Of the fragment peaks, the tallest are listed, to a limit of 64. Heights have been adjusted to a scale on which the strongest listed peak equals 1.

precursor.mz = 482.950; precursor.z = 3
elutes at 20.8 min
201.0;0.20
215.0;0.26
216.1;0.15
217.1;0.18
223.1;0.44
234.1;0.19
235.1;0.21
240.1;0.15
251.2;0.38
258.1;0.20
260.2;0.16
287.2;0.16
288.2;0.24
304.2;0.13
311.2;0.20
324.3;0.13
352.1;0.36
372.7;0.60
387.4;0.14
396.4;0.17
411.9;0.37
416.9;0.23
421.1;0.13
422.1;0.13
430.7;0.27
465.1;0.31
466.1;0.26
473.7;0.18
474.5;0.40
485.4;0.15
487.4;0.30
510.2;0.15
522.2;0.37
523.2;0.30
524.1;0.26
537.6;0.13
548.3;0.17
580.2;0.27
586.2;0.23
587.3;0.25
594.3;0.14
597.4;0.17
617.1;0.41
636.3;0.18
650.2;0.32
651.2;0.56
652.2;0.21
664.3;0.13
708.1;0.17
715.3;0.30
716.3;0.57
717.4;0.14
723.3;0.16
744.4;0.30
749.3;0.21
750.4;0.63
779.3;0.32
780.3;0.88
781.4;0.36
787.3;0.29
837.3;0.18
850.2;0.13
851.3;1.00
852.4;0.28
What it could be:
  TIHITHPHHLIK (99%)
Chemical formula: C67H107N21O15; Backbone bonds with an ion: 6 of 11; Source protein: Bifunctional riboflavin kinase/FMN adenylyltransferase (ribC, P54575); Location: 3-14; Taxon: Bacillus subtilis; Order not fixed by the main ion series: T1-I2, H3-I4, T5-H6, P7-H8, H9-L10
Ions assigned: y2 +IK = 260.2; y4 +HL = 510.2; y6 +PH = 744.4; y6^2 = 372.7; y10^2 = 617.1; y10^3 = 411.9; b2 +TI = 215.0; b4 +HI = 465.1; b10^2 = 594.3; b11^2 +I = 651.2; y5^2 or a3 = 324.3; b3 or b6^2 = 352.1; y9^2 or b5-18 = 548.3

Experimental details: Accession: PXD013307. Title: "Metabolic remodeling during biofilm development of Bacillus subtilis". The sample material stems from Bacillus subtilis subsp. subtilis NCIB 3610 = ATCC 6051 = DSM 10. The sample was digested using trypsin. The technique used to fragment the peptides was HCD. Fragments were measured at unit resolution, so match them within 0.5 m/z.